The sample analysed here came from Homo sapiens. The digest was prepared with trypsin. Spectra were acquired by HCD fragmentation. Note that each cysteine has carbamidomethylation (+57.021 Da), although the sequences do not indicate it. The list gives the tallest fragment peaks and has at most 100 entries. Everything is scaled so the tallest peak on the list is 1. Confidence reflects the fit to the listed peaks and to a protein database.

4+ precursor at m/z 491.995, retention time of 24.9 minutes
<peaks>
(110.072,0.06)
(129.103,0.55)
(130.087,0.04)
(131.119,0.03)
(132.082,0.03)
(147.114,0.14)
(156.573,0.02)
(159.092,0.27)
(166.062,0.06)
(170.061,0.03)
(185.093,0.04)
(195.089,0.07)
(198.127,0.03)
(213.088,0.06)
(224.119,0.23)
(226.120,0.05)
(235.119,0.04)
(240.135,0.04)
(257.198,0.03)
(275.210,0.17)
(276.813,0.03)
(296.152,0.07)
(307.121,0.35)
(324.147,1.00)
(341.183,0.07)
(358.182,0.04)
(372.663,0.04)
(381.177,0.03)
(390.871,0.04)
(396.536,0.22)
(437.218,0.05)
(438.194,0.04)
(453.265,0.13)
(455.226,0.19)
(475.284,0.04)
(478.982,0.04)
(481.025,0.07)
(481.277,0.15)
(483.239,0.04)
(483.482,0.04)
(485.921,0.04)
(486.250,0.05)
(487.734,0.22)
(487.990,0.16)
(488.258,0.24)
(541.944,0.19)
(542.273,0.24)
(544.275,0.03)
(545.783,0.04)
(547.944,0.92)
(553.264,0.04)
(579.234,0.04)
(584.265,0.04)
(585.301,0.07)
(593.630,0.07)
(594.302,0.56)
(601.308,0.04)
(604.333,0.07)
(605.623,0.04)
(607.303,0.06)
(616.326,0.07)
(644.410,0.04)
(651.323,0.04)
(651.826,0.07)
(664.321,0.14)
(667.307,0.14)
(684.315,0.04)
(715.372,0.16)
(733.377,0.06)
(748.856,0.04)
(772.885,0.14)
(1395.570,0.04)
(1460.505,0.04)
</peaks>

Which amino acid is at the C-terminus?
That is lysine (K).

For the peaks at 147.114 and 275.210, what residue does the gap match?
Peak-to-peak difference 128.096; matches lysine (K), residue mass 128.095.

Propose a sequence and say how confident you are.
1) WHPDKNPDNKEEAEKK | confident

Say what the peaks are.
147.114 y1
275.210 y2
604.333 y5
733.377 y6
488.258 y8(2+)
594.302 y10(2+)
396.536 y10(3+)
651.323 y11(2+)
715.372 y12(2+)
772.885 y13(2+)
547.944 y14(3+)
593.630 y15(3+)
324.147 b2
664.321 b5
129.103 y1-H2O
130.087 y1-NH3
257.198 y2-H2O
585.301 y10-H2O(2+)
381.177 b6-NH3(2+)
296.152 a2
487.734 prec-NH3(4+)
185.093 PD-CO internal
213.088 PD internal
235.119 HP internal
341.183 PDK internal
455.226 PDKN internal
667.307 PDKNPD internal
110.072 immonium H
159.092 immonium W
487.990 prec-NH3(4+) isotope
651.826 y11(2+) isotope

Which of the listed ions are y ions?
y1, y2, y5, y6, y8, y10, y11, y12, y13, y14 and y15.